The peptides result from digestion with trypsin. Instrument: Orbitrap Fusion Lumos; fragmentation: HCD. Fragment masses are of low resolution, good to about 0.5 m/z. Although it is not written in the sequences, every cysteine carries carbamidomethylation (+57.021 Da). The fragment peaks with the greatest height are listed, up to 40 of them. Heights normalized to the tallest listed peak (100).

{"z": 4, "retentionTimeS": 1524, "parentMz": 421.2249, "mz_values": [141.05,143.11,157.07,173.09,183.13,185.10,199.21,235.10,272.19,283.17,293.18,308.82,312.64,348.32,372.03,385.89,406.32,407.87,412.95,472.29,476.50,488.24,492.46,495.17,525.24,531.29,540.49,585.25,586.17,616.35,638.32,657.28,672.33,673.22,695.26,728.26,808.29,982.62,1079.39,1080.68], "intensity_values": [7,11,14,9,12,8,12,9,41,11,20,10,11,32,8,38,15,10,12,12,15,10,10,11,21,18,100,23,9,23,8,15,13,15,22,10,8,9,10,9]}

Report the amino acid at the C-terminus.
R, that is, arginine.

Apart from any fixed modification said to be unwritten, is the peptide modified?
No.

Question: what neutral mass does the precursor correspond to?
In daltons, 1680.870, from (m/z − 1.00728) × 4.

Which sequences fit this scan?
{"AAIPLHPPYHPSEPR": "99%"}

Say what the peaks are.
b2: 143.11
y1-H2O: 157.07
y2: 272.19
y5^2 or b6-H2O^2: 293.18
y10^3: 406.32
y12^3: 476.50
y4: 488.24
y9-H2O^2: 531.29
y9^2: 540.49
y5: 585.25
y5 13C: 586.17
y8: 982.62
y9: 1079.39

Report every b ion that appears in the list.
b2.

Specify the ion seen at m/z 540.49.
The m/z 540.49 peak is y9^2, meaning the last 9 residues (PPYHPSEPR), charge 2+.

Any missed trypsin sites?
Missed cleavages: none.